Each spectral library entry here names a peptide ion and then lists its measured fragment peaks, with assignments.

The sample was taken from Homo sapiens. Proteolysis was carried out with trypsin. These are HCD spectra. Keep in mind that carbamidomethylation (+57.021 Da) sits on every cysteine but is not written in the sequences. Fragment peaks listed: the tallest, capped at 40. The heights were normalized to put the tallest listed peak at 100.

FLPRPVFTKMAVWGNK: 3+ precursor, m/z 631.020
[
110.899:10
120.081:100 (imm(F))
129.102:64 (y1-H2O)
130.087:7 (y1-NH3)
147.114:9 (y1)
233.165:90 (a2)
254.161:28 (internal PR)
261.157:25 (b2)
262.151:23
302.864:6
302.953:27
318.176:27 (y3)
352.977:8
487.226:8 (y4-NH3)
504.256:38 (y4)
514.128:7
544.305:9 (y14+++)
571.345:7
600.343:8 (b10-H2O++)
603.326:11 (y5)
635.302:8
674.361:45 (y6)
785.299:7
787.389:7
805.405:40 (y7)
806.396:8
815.952:33 (b14++)
816.448:54 (b14++ M+1)
826.493:23
830.498:7
857.499:11 (b7)
905.032:8
958.555:9 (b8)
973.558:7
1127.623:8
1128.656:8
1156.628:10
1323.379:9
1553.837:8
1665.344:9
]
Assignment confidence: near certain

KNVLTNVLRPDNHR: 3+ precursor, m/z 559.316
[
129.102:35
175.119:16 (y1)
186.123:4 (internal NV-CO)
208.108:2
209.092:4
214.118:3 (internal NV)
226.118:10 (b2-NH3)
243.145:4 (b2)
297.192:2
312.177:2 (y2)
324.202:3 (b3-H2O)
325.185:5 (b3-NH3)
342.213:4 (b3)
426.219:21 (y3)
547.637:3
547.968:4
553.313:3 (p-H2O+++)
553.640:33 (p-NH3+++)
611.324:27 (y10++)
625.865:3 (b11++)
638.292:6 (y5)
658.861:2 (y11-H2O++)
659.358:3 (y11-NH3++)
667.866:47 (y11++)
708.889:4 (y12-NH3++)
717.400:50 (y12++)
722.394:3
751.414:2 (b13++)
757.397:3
765.417:4 (y13-H2O++)
765.910:11 (y13-NH3++)
774.421:100 (y13++)
779.414:3
779.906:16
890.463:2 (y7-NH3)
909.512:3
910.534:2
1008.587:2
1122.623:7
1373.719:3
]
Assignment confidence: near certain